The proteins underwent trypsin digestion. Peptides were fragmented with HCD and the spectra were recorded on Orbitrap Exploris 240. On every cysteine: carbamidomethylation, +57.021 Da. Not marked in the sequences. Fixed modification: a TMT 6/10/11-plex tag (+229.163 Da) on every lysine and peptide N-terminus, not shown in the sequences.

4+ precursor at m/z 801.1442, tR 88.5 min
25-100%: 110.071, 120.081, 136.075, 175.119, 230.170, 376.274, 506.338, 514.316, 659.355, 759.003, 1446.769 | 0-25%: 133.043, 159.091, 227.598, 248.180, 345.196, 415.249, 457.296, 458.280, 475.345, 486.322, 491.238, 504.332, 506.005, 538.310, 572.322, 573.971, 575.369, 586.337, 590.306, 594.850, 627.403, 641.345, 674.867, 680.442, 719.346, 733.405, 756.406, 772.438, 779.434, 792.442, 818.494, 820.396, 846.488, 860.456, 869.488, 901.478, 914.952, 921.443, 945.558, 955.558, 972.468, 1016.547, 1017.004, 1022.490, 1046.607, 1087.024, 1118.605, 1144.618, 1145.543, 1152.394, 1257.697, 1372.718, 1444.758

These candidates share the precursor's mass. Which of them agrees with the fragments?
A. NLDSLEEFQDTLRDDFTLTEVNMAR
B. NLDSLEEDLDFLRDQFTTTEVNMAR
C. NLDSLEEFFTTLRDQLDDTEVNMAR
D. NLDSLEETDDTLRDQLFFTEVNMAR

B
For the b and y ions, the match counts are 10 for A, 16 for B, 10 for C and 10 for D.

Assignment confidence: very strong, 99%
Peak identities:
immonium F	120.08
y1	175.12
whole tag	230.17
b2	457.30
y4	491.24
b3	572.32
y5	590.31
b4-18	641.35
b4	659.36
y6	719.35
b5	772.44
y7	820.40
b6	901.48
y15^2	914.95
y8	921.44
y16^2	972.47
b15^2	1017.00
y9	1022.49
b8	1145.54